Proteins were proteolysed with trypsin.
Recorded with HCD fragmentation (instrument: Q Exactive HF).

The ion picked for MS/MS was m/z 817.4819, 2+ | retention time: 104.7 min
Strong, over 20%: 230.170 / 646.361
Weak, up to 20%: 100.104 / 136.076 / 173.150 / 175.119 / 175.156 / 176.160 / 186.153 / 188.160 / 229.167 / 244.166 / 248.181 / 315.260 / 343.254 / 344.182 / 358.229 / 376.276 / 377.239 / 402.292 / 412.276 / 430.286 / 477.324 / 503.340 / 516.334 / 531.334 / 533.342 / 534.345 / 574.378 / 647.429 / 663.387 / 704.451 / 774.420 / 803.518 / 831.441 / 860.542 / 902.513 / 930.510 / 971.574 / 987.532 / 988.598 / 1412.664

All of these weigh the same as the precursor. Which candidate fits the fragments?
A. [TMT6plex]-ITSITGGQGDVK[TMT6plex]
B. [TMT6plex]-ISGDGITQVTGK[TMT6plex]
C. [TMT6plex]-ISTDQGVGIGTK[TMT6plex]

Choice C, [TMT6plex]-ISTDQGVGIGTK[TMT6plex]. Tally of matched b and y ions: 4 for A, 5 for B and 16 for C.

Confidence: 0.99
Fragment ions: 376.276 = y1, 477.324 = y2, 534.345 = y3, 647.429 = y4, 704.451 = y5, 803.518 = y6, 860.542 = y7, 988.598 = y8, 343.254 = b1, 430.286 = b2, 531.334 = b3, 646.361 = b4, 774.420 = b5, 831.441 = b6, 930.510 = b7, 987.532 = b8, 516.334 = y3-H2O, 971.574 = y8-NH3, 412.276 = b2-H2O, 315.260 = a1, 402.292 = a2, 503.340 = a3, 902.513 = a7, 230.170 = whole tag